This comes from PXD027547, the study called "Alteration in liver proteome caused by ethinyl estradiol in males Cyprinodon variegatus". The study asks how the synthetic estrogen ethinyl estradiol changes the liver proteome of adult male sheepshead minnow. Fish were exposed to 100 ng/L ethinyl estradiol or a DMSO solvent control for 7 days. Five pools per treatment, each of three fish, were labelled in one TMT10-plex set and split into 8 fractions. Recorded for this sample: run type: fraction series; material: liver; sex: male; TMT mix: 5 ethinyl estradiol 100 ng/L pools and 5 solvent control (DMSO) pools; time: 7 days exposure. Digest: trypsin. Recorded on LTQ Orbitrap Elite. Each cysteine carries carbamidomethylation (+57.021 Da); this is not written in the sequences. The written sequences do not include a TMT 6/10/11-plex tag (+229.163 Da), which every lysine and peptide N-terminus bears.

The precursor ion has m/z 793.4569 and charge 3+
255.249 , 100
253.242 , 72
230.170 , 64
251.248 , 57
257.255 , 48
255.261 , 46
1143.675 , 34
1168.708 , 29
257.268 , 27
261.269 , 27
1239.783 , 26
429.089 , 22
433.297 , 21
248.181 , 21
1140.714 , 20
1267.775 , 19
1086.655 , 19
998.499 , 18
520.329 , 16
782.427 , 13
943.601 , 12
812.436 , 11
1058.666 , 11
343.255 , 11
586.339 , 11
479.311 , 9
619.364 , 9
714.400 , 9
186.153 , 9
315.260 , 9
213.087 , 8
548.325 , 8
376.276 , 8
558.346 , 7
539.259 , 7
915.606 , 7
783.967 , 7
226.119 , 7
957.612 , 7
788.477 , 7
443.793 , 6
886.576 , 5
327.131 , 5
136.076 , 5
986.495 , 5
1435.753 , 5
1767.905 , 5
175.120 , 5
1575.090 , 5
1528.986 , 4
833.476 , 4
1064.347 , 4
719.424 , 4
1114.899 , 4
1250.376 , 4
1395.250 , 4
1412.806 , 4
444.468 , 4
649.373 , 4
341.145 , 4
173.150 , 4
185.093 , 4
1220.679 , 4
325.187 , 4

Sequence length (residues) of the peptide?
Number of residues: 15.

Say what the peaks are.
[(376.28, "y1 +K"), (433.30, "y2 +G"), (520.33, "y3 +S"), (649.37, "y4 +E"), (325.19, "y4 2+"), (812.44, "y5 +Y"), (998.50, "y7 +AD"), (1435.75, "y11"), (343.26, "b1 +I"), (586.34, "b3 +NE"), (943.60, "b4 +K"), (1168.71, "b6 +PQ"), (1267.78, "b7 +V"), (783.97, "b10 2+ +IAD"), (315.26, "a1"), (558.35, "a3"), (915.61, "a4"), (1140.71, "a6"), (1239.78, "a7"), (136.08, "imm(Y)"), (230.17, "cleaved tag")]

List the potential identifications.
1) INEKPQVIADYESGK, probability 99%